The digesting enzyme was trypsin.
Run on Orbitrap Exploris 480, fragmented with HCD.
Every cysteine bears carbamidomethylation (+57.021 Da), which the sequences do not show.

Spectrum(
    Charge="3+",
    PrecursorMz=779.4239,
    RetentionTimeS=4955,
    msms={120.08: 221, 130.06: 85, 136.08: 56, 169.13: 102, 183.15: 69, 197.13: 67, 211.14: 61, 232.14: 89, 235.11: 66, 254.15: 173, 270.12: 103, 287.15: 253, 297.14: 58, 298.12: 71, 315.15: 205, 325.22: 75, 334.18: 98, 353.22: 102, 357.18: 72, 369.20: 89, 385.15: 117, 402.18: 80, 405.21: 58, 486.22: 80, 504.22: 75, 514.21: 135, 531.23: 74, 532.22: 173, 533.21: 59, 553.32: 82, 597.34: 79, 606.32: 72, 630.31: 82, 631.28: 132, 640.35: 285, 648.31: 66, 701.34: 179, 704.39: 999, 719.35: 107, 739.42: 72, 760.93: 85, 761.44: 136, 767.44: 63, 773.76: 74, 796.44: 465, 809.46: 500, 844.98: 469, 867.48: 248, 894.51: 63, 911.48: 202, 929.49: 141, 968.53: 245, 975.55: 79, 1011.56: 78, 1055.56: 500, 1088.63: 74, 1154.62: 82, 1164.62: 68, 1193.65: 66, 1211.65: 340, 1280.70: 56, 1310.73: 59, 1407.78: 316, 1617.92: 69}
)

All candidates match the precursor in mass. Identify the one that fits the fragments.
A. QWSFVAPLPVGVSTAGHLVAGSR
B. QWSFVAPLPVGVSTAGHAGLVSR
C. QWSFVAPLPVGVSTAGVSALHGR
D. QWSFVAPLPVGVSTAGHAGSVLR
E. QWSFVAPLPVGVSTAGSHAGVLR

Candidate C, QWSFVAPLPVGVSTAGVSALHGR.

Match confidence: 0.99
Annotation: {"Imm-F": 120.08, "int PV-CO": 169.13, "int PL-CO": 183.15, "int PV": 197.13, "int PL": 211.14, "y2": 232.14, "int SF": 235.11, "int PVG": 254.15, "a2": 287.15, "b2-H2O": 297.14, "b2-NH3": 298.12, "b2": 315.15, "int SFV": 334.18, "int PVGV": 353.22, "y3": 369.20, "b3-NH3": 385.15, "b3": 402.18, "int SFVA": 405.21, "b4-H2O": 531.23, "b4-NH3": 532.22, "y5": 553.32, "b5-H2O": 630.31, "b5-NH3": 631.28, "y6": 640.35, "b5": 648.31, "b6-H2O": 701.34, "y15++": 704.39, "b6": 719.35, "y7": 739.42, "y16++": 760.93, "y8": 796.44, "y17++": 809.46, "y18++": 844.98, "y9": 867.48, "y19++": 894.51, "b8-H2O": 911.48, "b8": 929.49, "y10": 968.53, "y21++": 1011.56, "y11": 1055.56, "y12": 1154.62, "b11-H2O": 1164.62, "y13": 1211.65, "y14": 1310.73, "y15": 1407.78, "y17": 1617.92}